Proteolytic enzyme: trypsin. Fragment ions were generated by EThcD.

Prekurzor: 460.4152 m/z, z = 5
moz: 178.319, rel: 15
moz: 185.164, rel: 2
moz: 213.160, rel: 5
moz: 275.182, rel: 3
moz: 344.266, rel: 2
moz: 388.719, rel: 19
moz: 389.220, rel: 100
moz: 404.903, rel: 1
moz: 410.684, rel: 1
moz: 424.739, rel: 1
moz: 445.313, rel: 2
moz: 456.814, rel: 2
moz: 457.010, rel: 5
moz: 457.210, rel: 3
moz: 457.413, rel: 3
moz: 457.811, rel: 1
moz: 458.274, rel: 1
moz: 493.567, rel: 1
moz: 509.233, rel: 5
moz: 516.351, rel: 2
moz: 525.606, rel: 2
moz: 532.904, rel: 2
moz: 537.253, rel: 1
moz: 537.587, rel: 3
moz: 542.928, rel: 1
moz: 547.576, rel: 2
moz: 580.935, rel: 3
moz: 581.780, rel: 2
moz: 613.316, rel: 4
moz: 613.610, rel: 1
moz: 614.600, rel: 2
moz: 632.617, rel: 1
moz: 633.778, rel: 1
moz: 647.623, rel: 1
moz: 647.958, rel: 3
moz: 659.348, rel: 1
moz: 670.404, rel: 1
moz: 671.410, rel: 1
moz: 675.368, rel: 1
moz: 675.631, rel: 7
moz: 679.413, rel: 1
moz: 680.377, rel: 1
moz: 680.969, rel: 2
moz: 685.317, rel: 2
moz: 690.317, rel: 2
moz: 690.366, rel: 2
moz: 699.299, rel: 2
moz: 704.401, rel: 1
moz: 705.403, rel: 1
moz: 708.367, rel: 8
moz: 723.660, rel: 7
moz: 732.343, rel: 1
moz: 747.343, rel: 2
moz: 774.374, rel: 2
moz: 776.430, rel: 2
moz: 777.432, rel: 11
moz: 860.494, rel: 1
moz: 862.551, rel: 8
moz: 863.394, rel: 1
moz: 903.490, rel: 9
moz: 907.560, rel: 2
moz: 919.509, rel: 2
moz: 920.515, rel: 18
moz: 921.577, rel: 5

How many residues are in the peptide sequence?
19 residues long.

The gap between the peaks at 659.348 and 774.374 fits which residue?
The peaks are 115.026 apart, matching aspartate (D) with residue mass 115.027.

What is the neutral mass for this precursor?
The expression (m/z − 1.00728) × 5 evaluates to 2297.040 Da.

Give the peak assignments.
[(675.37, "y6+"), (493.57, "y12+++"), (580.94, "y14+++ +DF"), (680.97, "y17+++ +EGN"), (458.27, "z4+"), (659.35, "z6+ +SN"), (774.37, "z7+ +D"), (581.78, "z10++ +EMK"), (537.25, "z13+++ +FYH"), (613.61, "z15+++ +ND"), (632.62, "z16+++ +G"), (675.63, "z17+++ +E"), (410.68, "b7++"), (275.18, "c2+ +TR"), (690.32, "c6+"), (633.78, "c10++"), (699.30, "c11++ +M"), (509.23, "c12+++ +K"), (547.58, "c13+++ +D"), (614.60, "c15+++ +SN"), (647.62, "c16+++ +V"), (685.32, "c17+++ +L"), (723.66, "c18+++ +D"), (456.81, "p-H2O^5"), (457.01, "p-NH3^5"), (457.21, "p-NH3^5 13C"), (457.41, "p-NH3^5 13C2"), (647.96, "c16+++ 13C")]

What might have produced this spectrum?
TREGNDFYHEMKDSNVLDK
Assignment confidence: 0.99
Close rivals: none in contention

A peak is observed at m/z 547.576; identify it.
You are looking at c13+++ at m/z 547.576, which corresponds to the first 13 residues (TREGNDFYHEMKD), charge 3+.